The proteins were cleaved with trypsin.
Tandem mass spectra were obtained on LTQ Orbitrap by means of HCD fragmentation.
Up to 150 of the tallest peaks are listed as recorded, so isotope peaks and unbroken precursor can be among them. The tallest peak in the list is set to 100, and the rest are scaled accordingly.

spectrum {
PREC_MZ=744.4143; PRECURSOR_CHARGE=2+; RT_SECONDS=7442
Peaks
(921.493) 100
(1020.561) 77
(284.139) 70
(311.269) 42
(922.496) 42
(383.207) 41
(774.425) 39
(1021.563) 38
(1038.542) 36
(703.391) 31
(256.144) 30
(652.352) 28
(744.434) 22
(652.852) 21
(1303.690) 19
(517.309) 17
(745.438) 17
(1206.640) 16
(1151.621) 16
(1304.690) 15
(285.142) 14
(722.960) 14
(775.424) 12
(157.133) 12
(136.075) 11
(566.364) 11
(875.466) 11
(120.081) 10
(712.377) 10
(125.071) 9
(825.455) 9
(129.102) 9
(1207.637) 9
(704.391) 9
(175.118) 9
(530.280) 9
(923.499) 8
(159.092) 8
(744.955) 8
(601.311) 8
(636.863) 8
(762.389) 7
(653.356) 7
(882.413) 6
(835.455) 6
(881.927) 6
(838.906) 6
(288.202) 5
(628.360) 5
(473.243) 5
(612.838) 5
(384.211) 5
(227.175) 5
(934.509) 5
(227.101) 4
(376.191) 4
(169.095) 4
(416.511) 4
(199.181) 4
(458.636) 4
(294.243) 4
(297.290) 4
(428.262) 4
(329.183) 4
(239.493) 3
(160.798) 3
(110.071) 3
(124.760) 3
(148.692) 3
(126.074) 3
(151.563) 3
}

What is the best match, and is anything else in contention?
AIPWVFAWTQIR - almost certain, 99%

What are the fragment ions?
- immonium F, 120.081
- a2, 157.133
- immonium W, 159.092
- y1, 175.118
- internal-PW-CO, 256.144
- internal-PW, 284.139
- internal-PW M+1, 285.142
- y2, 288.202
- internal-PWV, 383.207
- internal-PWV M+1, 384.211
- y4, 517.309
- internal-PWVF, 530.280
- internal-PWVFA, 601.311
- y10++, 652.352
- y10++ M+1, 652.852
- y10++ M+2, 653.356
- y5, 703.391
- y5 M+1, 704.391
- y6, 774.425
- y6 M+1, 775.424
- y7, 921.493
- y7 M+1, 922.496
- y7 M+2, 923.499
- y8, 1020.561
- y8 M+1, 1021.563
- y9, 1206.640
- y9 M+1, 1207.637
- y10, 1303.690
- y10 M+1, 1304.690